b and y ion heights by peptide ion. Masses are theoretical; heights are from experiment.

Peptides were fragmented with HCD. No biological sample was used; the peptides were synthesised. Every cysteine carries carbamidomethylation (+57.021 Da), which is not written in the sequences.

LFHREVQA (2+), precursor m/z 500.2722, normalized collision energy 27
#1 218.11	18 "y(2)+"
#2 261.16	18 "b(2)+"
#3 370.20	85 "y(6)++"
#4 391.72	12 "b(6)++"
#5 398.22	10 "b(3)+"
#6 443.73	46 "y(7)++"
#7 455.75	100 "b(7)++"
#8 602.33	21 "y(5)+"
#9 683.36	12 "b(5)+"
#10 739.38	83 "y(6)+"
#11 782.43	53 "b(6)+"
#12 886.45	12 "y(7)+"

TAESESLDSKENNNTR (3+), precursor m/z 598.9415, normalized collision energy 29
#1 173.09	60 "b(2)+"
#2 175.12	3 "y(1)+"
#3 276.17	3 "y(2)+"
#4 302.13	9 "b(3)+"
#5 389.17	2 "b(4)+"
#6 390.21	3 "y(3)+"
#7 438.22	4 "y(7)++"
#8 481.74	23 "y(8)++"
#9 504.25	4 "y(4)+"
#10 539.25	19 "y(9)++"
#11 595.79	14 "y(10)++"
#12 618.30	13 "y(5)+"
#13 639.31	47 "y(11)++"
#14 703.83	21 "y(12)++"
#15 747.34	100 "y(6)+"
#16 811.87	94 "y(14)++"
#17 847.38	19 "y(15)++"
#18 875.43	7 "y(7)+"
#19 962.47	15 "y(8)+"
#20 1077.49	15 "y(9)+"
#21 1190.58	3 "y(10)+"
#22 1277.61	3 "y(11)+"

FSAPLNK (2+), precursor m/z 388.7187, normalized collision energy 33
#1 147.11	43 "y(1)+"
#2 235.11	14 "b(2)+"
#3 236.15	9 "y(4)++"
#4 261.16	72 "y(2)+"
#5 374.24	16 "y(3)+"
#6 471.29	100 "y(4)+"
#7 542.33	30 "y(5)+"
#8 629.36	39 "y(6)+"

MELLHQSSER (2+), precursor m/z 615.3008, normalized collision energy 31
#1 175.12	28 "y(1)+"
#2 261.09	70 "b(2)+"
#3 372.18	55 "y(6)++"
#4 374.17	53 "b(3)+"
#5 391.19	3 "y(3)+"
#6 428.72	21 "y(7)++"
#7 478.23	29 "y(4)+"
#8 485.26	33 "y(8)++"
#9 487.26	3 "b(4)+"
#10 549.78	12 "y(9)++"
#11 606.28	68 "y(5)+"
#12 624.32	11 "b(5)+"
#13 743.34	100 "y(6)+"
#14 752.38	3 "b(6)+"
#15 839.41	3 "b(7)+"
#16 856.43	39 "y(7)+"
#17 969.51	22 "y(8)+"
#18 1055.48	2 "b(9)+"
#19 1098.55	4 "y(9)+"

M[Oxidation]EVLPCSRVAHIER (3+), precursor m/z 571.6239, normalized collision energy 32
#1 175.12	13 "y(1)+"
#2 277.09	18 "b(2)+"
#3 376.15	19 "b(3)+"
#4 484.28	1 "y(8)++"
#5 554.30	2 "y(4)+"
#6 564.29	3 "y(9)++"
#7 612.82	100 "y(10)++"
#8 669.36	71 "y(11)++"
#9 718.89	64 "y(12)++"
#10 724.41	3 "y(6)+"
#11 783.41	18 "y(13)++"

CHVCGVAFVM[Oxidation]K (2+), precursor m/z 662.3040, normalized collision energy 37
#1 147.11	14 "y(1)+"
#2 294.15	32 "y(2)+"
#3 298.10	100 "b(2)+"
#4 392.67	3 "b(7)++"
#5 393.22	6 "y(3)+"
#6 397.17	40 "b(3)+"
#7 540.29	5 "y(4)+"
#8 557.20	6 "b(4)+"
#9 611.32	4 "y(5)+"
#10 614.22	10 "b(5)+"
#11 713.29	20 "b(6)+"
#12 767.41	1 "y(7)+"
#13 784.32	41 "b(7)+"
#14 927.44	4 "y(8)+"
#15 931.39	26 "b(8)+"
#16 1030.46	9 "b(9)+"

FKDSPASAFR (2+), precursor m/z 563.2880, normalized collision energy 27
#1 175.12	3 "y(1)+"
#2 276.17	29 "b(2)+"
#3 322.19	1 "y(2)+"
#4 391.20	14 "b(3)+"
#5 393.22	1 "y(3)+"
#6 478.23	9 "b(4)+"
#7 480.26	3 "y(4)+"
#8 489.75	29 "y(9)++"
#9 551.29	3 "y(5)+"
#10 648.35	39 "y(6)+"
#11 735.38	33 "y(7)+"
#12 850.41	100 "y(8)+"
#13 978.50	1 "y(9)+"

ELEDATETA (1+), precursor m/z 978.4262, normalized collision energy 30
#1 191.10	38 "y(2)+"
#2 243.13	100 "b(2)+"
#3 372.18	33 "b(3)+"
#4 421.19	14 "y(4)+"
#5 487.20	68 "b(4)+"
#6 558.24	54 "b(5)+"
#7 659.29	49 "b(6)+"
#8 889.38	14 "b(8)+"

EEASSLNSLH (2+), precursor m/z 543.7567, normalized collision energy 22
#1 156.08	24 "y(1)+"
#2 259.09	47 "b(2)+"
#3 330.13	14 "b(3)+"
#4 356.19	29 "y(3)+"
#5 379.20	21 "y(7)++"
#6 414.71	23 "y(8)++"
#7 470.24	79 "y(4)+"
#8 583.32	64 "y(5)+"
#9 670.35	100 "y(6)+"
#10 757.38	88 "y(7)+"
#11 828.42	80 "y(8)+"